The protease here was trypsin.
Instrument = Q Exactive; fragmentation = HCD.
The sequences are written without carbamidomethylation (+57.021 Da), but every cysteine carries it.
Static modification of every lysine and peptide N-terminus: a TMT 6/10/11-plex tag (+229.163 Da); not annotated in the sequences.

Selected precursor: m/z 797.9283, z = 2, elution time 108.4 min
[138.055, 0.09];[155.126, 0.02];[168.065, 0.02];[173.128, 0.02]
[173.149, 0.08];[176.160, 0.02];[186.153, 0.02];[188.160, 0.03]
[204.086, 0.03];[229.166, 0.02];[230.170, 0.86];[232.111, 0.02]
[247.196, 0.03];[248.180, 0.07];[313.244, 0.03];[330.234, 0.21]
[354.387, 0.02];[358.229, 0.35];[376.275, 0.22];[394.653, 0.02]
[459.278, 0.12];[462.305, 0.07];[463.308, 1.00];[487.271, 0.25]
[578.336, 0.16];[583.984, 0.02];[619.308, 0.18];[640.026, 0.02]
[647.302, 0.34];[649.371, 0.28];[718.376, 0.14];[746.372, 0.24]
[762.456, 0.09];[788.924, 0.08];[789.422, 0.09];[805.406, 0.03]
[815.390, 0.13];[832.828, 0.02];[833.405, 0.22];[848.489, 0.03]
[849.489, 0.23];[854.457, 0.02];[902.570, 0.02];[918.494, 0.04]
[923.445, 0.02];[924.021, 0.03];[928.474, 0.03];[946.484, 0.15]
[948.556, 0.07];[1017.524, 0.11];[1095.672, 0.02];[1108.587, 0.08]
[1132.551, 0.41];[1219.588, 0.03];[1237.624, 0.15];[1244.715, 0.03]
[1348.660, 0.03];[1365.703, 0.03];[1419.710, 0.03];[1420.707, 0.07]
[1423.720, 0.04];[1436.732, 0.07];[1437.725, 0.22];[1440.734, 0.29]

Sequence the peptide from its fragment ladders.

At charge 2+, a precursor m/z of 797.9283 gives a neutral mass of 1593.842 Da.

y ladder from the C-terminus, baseline water + proton = 19.018:
y1 376.275: +357.257 = K(+229.16)
y2 463.308: +87.033 = S
y3 578.336: +115.028 = D
y4 649.371: +71.035 = A
y5 762.456: +113.085 = L/I
y6 849.489: +87.033 = S
y7 948.556: +99.067 = V
y8 1108.587: +160.031 = C(+57.02)
y9 1237.624: +129.037 = E
From the last y ion to the whole peptide (MH+): 357.23 = Q with the terminal +229.16

b ions read from the N-terminal end; the starting point is a proton (1.007):
b1 358.229: +357.222 = Q with the terminal +229.16
b2 487.271: +129.042 = E
b3 647.302: +160.031 = C(+57.02)
b4 746.372: +99.070 = V
b5 833.405: +87.033 = S
b6 946.484: +113.079 = L/I
b7 1017.524: +71.040 = A
b8 1132.551: +115.027 = D
b9 1219.588: +87.037 = S
Interval from the last b ion to the full peptide (MH+ less H2O): 357.25 = K(+229.16)

QECVSLADSK matches; calculated mass 1593.844 Da. The masses do not tell L from I, so that choice is not read from the ladders.

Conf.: 0.99
Interpreted peaks:
463.308: y2
230.170: tag ion
1132.551: b8
358.229: b1
647.302: b3
649.371: y4
487.271: b2
746.372: b4
849.489: y6
376.275: y1
833.405: b5
330.234: a1
578.336: y3
1237.624: y9
946.484: b6
718.376: a4
815.390: b5-H2O
459.278: a2
1017.524: b7
762.456: y5
789.422: prec-NH3++
1108.587: y8
788.924: prec-H2O++
948.556: y7
918.494: a6
805.406: a5
928.474: b6-H2O
1219.588: b9